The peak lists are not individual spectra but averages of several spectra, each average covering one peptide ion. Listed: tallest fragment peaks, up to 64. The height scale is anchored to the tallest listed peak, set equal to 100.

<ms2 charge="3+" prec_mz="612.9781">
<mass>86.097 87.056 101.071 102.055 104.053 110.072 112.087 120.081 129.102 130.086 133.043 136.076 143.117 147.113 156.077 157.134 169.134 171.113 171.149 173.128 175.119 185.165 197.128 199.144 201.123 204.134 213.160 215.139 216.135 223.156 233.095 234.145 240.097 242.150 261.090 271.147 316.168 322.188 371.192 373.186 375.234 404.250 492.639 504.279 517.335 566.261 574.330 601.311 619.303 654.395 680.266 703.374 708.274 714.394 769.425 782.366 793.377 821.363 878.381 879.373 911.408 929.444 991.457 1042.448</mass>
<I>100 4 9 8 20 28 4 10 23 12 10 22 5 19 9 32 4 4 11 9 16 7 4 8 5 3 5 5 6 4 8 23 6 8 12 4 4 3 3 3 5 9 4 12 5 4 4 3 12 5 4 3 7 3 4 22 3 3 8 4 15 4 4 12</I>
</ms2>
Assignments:
- y1 +R, 175.12
- y6, 574.33
- y7 +E, 703.37
- b5, 566.26
- internal AGL, 242.15
- imm. L/I, 86.10
- imm. Q, 101.07
- imm. E, 102.06
- imm. H, 110.07
- imm. R-NH3, 112.09
Leading candidate: HDALEIAQQQEGAGLTR 0.85 or other 0.15
PTMs: none
Theoretical neutral mass: 1835.9126 Da
Matched intensity: 29%
Bonds covered: 4 of 16
Protein match: Membrane sensor protein UhpC (uhpC, P09836)
Position in protein: 222-238
Protein's organism: Escherichia coli

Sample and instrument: Origin (species): Escherichia coli. Fragmentation by HCD.